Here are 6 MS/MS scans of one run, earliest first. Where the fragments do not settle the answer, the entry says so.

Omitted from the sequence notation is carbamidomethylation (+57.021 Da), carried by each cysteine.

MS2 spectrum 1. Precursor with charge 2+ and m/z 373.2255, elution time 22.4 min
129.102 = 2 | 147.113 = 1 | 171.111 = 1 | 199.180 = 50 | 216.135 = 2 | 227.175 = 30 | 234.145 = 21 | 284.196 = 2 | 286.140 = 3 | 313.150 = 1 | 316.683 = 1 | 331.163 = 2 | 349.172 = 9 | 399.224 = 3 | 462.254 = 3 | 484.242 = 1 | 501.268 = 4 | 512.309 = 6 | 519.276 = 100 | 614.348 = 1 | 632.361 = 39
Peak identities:
147.113 y1
234.145 y2
349.172 y3
462.254 y4
519.276 y5
632.361 y6
316.683 y6 2+
227.175 b2
284.196 b3
512.309 b5
129.102 y1-H2O
216.135 y2-H2O
331.163 y3-H2O
501.268 y5-H2O
614.348 y6-H2O
199.180 a2
171.111 internal IG
286.140 internal GID
399.224 internal IGID
Peptide call: IIGIDSK
Confidence: 0.90
Could also be: n/a
Molecular formula: C33H60N8O11 | Monoisotopic mass: 744.4382 Da | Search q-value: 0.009

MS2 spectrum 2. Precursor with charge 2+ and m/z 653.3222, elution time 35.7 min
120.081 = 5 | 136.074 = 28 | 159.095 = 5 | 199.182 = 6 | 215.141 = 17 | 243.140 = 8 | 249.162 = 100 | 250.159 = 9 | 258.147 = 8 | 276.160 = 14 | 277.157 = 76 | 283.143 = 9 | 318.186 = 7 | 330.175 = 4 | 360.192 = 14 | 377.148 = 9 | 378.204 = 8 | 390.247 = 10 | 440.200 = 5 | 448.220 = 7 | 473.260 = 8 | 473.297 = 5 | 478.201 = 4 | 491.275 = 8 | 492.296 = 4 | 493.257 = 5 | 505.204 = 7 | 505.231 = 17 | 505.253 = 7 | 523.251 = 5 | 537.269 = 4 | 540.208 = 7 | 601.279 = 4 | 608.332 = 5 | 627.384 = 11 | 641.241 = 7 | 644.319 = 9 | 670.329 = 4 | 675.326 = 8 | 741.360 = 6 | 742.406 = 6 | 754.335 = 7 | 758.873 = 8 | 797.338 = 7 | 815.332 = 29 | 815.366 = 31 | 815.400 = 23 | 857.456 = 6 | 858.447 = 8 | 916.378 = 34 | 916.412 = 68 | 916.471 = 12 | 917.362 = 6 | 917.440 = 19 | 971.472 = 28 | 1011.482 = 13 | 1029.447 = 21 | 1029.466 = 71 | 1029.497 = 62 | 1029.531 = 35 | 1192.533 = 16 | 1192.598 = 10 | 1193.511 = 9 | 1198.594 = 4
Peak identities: -
Peptide call: none found

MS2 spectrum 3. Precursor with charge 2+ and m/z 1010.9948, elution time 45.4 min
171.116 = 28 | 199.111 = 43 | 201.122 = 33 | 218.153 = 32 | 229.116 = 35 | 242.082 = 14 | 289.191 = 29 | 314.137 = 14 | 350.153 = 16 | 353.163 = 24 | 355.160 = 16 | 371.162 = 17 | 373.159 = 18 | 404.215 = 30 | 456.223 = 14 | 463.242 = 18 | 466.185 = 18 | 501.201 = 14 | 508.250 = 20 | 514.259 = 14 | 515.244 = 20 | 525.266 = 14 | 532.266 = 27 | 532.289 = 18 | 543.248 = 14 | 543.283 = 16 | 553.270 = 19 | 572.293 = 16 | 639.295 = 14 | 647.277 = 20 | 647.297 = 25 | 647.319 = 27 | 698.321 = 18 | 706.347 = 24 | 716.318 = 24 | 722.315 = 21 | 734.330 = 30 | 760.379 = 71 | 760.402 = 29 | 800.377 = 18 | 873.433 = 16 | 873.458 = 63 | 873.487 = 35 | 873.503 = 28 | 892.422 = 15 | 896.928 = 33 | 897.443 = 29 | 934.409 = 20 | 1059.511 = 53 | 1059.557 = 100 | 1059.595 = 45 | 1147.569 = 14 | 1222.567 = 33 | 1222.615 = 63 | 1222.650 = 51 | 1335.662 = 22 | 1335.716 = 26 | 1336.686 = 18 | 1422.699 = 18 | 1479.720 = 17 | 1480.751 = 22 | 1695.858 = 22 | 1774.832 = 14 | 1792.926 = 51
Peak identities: -
Peptide call: unassigned

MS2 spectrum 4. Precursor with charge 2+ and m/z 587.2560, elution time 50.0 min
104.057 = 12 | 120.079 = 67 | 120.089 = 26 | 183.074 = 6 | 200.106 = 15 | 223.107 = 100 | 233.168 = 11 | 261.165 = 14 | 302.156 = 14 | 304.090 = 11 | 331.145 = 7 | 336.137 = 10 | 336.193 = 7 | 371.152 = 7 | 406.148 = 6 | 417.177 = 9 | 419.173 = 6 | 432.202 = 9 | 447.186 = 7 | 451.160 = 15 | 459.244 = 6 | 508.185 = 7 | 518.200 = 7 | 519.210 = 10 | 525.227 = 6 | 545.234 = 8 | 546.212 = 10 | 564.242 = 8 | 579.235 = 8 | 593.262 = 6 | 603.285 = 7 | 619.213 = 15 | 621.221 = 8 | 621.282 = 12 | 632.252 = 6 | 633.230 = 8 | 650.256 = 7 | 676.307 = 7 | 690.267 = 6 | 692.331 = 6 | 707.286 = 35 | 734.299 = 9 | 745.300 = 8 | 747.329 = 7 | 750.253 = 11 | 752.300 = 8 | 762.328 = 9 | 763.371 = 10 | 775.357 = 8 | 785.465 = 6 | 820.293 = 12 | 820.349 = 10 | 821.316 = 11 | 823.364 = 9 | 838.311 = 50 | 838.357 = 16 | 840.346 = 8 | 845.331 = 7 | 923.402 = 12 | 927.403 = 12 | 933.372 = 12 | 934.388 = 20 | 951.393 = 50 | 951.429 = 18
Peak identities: -
Peptide call: unknown

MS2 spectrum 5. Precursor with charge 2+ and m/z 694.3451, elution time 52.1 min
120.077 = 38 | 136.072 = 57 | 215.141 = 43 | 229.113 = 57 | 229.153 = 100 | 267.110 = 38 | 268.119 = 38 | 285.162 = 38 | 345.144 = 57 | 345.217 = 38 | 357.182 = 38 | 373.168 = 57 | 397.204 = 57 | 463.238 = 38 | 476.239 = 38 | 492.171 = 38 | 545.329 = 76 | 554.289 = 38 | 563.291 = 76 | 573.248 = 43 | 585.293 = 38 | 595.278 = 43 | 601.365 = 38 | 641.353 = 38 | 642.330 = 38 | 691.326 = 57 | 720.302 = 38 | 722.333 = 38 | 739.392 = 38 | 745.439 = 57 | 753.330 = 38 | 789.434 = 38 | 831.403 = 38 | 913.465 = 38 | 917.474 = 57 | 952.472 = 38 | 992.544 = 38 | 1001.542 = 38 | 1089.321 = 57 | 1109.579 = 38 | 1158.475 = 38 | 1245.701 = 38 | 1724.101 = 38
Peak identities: -
Peptide call: no confident match

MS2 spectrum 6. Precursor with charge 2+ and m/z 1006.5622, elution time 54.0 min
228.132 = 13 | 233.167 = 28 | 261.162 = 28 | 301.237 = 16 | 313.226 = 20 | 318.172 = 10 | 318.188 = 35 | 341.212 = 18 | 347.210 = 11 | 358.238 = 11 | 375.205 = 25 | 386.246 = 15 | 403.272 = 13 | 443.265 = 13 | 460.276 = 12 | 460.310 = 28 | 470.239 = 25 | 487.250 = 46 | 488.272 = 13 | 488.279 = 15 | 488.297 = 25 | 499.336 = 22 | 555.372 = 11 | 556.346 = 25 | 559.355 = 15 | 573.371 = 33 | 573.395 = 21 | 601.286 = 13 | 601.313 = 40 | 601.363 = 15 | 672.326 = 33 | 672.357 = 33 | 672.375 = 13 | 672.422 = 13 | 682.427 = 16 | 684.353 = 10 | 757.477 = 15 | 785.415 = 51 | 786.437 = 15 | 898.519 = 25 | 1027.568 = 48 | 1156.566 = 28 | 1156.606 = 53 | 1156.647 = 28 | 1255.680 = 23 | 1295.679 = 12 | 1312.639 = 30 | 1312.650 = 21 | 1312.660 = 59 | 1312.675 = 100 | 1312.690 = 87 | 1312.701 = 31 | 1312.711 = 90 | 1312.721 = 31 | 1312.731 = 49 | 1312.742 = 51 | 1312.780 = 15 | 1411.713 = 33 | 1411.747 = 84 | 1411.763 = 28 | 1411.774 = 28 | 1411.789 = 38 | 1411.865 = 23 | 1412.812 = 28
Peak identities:
601.313 y5
672.357 y6
785.415 y7
898.519 y8
1027.568 y9
1255.680 y11
1312.690 y12
1411.747 y13
261.162 b2
318.188 b3
488.279 b5
601.363 b6
757.477 b8
470.239 y4-NH3
1295.679 y12-NH3
682.427 b7-H2O
233.167 a2
Peptide call: FLGLGIVGIDELLANPSQR
Confidence: 0.95
Could also be: n/a
Molecular formula: C91H150N24O27 | Monoisotopic mass: 2011.1102 Da | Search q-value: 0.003

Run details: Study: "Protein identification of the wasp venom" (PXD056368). Recorded for this sample: organism: Vespa mandarinia; material: venom sac (female wasp); extract: acetone-precipitated protein, SDS-PAGE in-gel tryptic digest. The proteins were cleaved with trypsin. Acquisition instrument: TripleTOF 5600+.